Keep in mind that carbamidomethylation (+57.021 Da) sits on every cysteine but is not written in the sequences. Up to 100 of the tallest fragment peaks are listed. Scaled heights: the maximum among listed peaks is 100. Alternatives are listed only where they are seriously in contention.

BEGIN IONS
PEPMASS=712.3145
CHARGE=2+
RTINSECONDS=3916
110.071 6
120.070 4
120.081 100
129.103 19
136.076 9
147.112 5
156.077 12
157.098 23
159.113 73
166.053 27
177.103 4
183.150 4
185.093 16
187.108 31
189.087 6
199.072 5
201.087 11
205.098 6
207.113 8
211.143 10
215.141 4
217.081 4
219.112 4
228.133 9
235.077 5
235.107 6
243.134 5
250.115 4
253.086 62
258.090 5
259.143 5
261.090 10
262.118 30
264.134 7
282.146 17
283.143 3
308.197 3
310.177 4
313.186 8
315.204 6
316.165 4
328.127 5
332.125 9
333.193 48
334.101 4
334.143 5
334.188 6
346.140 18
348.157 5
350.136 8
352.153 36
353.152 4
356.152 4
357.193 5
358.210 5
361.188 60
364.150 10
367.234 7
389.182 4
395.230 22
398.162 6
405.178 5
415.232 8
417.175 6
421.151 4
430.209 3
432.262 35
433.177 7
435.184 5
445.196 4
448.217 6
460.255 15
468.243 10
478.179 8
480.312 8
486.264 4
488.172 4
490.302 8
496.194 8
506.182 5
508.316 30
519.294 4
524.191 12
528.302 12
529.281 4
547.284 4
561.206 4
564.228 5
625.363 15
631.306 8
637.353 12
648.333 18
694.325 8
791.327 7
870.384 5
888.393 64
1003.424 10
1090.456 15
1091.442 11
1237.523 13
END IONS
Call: SVFSDPCYGTYK (0.99)
Theoretical neutral mass: 1422.6126 Da; Explained intensity: 32%; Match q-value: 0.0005; Observed mass: 1422.614 Da; Termini: one end was not made by the enzyme; Residues the ladder does not order: S1-V2, G9-T10
Ions assigned:
* 147.112 = y1 +K
* 310.177 = y2 +Y
* 468.243 = y4 +GT
* 631.306 = y5 +Y
* 791.327 = y6 +C
* 888.393 = y7 +P
* 1003.424 = y8 +D
* 1090.456 = y9 +S
* 1237.523 = y10 +F
* 187.108 = b2 +SV
* 129.103 = y1-H2O
* 870.384 = y7-H2O
* 316.165 = b3-H2O
* 159.113 = a2
* 332.125 = FSD-H2O internal
* 350.136 = FSD internal
* 421.151 = PCY internal
* 478.179 = PCYG internal
* 120.081 = imm. F
* 136.076 = imm. Y

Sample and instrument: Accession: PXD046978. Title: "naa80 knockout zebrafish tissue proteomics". Sample: Danio rerio. Conditions of this sample: material: gut; genotype: wild type. Protease: trypsin. Mass spectrometer Orbitrap Exploris 480, fragmentation HCD.